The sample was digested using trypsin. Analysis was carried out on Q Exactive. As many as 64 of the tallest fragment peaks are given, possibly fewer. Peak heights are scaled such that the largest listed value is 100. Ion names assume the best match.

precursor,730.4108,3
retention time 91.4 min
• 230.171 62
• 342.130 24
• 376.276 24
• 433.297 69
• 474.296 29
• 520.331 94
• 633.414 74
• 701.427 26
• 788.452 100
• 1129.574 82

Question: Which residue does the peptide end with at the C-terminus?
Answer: It is lysine (K).

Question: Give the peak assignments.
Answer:
| m/z | ion |
|---|---|
| 376.276 | y1 +K[+229.1629] |
| 433.297 | y2 +G |
| 520.331 | y3 +S |
| 633.414 | y4 +I |
| 474.296 | b2 +[+229.1629]-IM |
| 701.427 | b4 +LN |
| 788.452 | b5 +S |
| 1129.574 | b8 +PED |
| 342.130 | internal PED |
| 230.171 | whole tag |

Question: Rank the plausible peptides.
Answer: [+229.1629]-IMLNSPEDVQSLISGK[+229.1629] (confidence 99%)

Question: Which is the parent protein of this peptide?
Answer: 26S proteasome non-ATPase regulatory subunit 11A (psmd11a, F6P3G4), residues 258 to 273.

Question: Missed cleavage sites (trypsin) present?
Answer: Zero.

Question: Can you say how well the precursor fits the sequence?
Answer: The deviation from the calculated m/z of 730.4132 is -3.3 ppm.

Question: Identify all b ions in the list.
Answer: b2, b4, b5 and b8.